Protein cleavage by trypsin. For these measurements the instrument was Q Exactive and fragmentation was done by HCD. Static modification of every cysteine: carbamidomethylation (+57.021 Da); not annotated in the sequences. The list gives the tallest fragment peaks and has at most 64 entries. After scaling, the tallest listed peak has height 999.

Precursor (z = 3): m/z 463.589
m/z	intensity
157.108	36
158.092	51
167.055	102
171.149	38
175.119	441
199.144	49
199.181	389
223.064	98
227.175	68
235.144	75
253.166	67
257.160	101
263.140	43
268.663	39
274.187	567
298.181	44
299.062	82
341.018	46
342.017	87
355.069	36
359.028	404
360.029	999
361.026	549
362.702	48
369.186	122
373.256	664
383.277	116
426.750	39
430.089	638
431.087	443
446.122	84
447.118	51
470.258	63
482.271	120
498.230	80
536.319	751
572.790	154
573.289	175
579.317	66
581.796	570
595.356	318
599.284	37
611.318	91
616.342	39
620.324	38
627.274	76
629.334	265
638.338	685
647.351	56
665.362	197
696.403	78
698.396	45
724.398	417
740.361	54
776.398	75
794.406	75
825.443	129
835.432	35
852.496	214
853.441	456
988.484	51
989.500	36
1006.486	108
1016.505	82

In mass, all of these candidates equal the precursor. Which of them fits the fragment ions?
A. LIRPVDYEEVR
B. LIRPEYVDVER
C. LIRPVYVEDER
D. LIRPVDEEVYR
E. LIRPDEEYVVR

Candidate E, LIRPDEEYVVR.

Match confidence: 99%
Ion assignments:
ion	m/z
y1-H2O	157.108
y1-NH3	158.092
internal-VV-CO	171.149
y1	175.119
internal-VV	199.144
a2	199.181
b2	227.175
internal-YV-CO	235.144
y2-NH3	257.160
internal-YV	263.140
y4++	268.663
y2	274.187
b5++	298.181
b6++	362.702
internal-RPD	369.186
y3	373.256
b3	383.277
internal-IRPD	482.271
internal-RPDE	498.230
y4	536.319
y9-H2O++	572.790
y9-H2O++ iso1	573.289
y9++	581.796
b5	595.356
y10-H2O++	629.334
y10++	638.338
y5-H2O	647.351
y5	665.362
a6	696.403
b6	724.398
y6-H2O	776.398
y6	794.406
a7	825.443
b7-H2O	835.432
b7	853.441
y8	1006.486
b8	1016.505